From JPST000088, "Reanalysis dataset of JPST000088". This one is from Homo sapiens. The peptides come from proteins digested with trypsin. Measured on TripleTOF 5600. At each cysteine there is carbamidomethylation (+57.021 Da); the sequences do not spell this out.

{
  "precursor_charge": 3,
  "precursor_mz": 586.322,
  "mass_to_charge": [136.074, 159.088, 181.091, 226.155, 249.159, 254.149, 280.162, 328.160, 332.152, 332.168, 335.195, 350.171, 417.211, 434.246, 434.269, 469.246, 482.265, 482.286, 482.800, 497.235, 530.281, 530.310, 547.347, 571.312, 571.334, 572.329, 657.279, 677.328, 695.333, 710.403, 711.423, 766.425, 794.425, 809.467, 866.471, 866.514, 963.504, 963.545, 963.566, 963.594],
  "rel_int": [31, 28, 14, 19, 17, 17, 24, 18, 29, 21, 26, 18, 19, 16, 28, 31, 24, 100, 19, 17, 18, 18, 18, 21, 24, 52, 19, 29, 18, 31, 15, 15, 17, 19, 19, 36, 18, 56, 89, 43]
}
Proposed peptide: VSYFPTVPGVYIVSTK
Match confidence: 0.99
Close rivals: -
Elemental formula: C85H129N17O23; Backbone bonds with an ion: 10 of 15; From protein: Filamin-B (FLNB, O75369); Residues the ladder does not order: V1-Y3, P5-T6, S14-K16
Interpreted peaks: 136.074: Y immonium, 254.149: internal VPG, 335.195: y3, 350.171: b3, 417.211: internal PGVY, 434.269: y4, 469.246: a4, 482.286: y9^2+, 497.235: b4, 530.310: y5-NH3, 547.347: y5, 677.328: b6-H2O, 695.333: b6, 710.403: y6, 809.467: y7, 866.514: y8, 963.545: y9